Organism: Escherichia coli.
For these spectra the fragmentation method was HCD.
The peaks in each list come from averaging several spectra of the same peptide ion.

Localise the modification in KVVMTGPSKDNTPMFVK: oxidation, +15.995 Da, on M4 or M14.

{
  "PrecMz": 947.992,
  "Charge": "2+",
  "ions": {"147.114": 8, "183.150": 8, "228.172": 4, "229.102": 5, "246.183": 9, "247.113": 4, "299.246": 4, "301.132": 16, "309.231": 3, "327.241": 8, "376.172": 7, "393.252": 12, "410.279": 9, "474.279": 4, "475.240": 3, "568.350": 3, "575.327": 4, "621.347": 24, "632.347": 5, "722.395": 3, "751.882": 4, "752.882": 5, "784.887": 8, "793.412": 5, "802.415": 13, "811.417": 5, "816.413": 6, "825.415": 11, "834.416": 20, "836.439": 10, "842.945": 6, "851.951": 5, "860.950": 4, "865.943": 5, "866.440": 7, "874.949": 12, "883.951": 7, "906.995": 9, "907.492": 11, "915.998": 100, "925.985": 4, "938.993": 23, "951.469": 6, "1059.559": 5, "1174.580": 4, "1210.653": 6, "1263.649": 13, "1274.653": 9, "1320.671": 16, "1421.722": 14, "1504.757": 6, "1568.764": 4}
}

The modified residue is M4: KVVM[Oxidation]TGPSKDNTPMFVK. When tested against y5 at 621.347, y12 at 1320.671 and y13 at 1421.722, the placement at M4 holds and the placement at M14 does not.

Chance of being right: 99%
Ions assigned: [(147.114, "y1"), (228.172, "b2"), (229.102, "internal-PM"), (246.183, "y2"), (247.113, "internal-VM[Oxidation]"), (299.246, "a3"), (309.231, "b3-H2O"), (327.241, "b3"), (376.172, "internal-PMF"), (393.252, "y3"), (410.279, "b4-CH4SO"), (474.279, "b4"), (475.240, "internal-PMFV"), (568.350, "b6-CH4SO"), (575.327, "b5"), (621.347, "y5"), (632.347, "b6"), (722.395, "y6"), (751.882, "b14^2+"), (752.882, "y14-CH4SO^2+"), (784.887, "y14^2+"), (802.415, "y15-CH4SO^2+"), (825.415, "b15^2+"), (834.416, "y15^2+"), (836.439, "y7"), (851.951, "y16-CH4SO^2+"), (865.943, "b16-H2O^2+"), (866.440, "b16-NH3^2+"), (874.949, "b16^2+"), (883.951, "y16^2+"), (915.998, "p-CH4SO^2+"), (938.993, "p-H2O^2+"), (951.469, "y8"), (1059.559, "b10"), (1210.653, "b12-CH4SO"), (1263.649, "y11"), (1274.653, "b12"), (1320.671, "y12"), (1421.722, "y13"), (1504.757, "y14-CH4SO"), (1568.764, "y14")]